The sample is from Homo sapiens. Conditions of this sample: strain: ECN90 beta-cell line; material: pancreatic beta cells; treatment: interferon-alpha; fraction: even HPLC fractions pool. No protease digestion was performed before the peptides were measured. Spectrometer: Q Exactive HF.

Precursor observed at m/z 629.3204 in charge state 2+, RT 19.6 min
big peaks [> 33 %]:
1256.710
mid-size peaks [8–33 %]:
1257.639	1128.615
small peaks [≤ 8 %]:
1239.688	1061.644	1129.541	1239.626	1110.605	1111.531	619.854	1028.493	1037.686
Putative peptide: KTFSHSHGTQK [probable, 90%]
PTMs: none
Elemental formula: C54H84N18O17
Calculated mass: 1256.6262 Da
Cleavages seen: 3 of 10
Taxon: Homo sapiens
Residues the ladder does not order: F3-Q10
Annotation: y9+ 1028.493; y10+ 1129.541; b10+ 1111.531; p+ 1257.639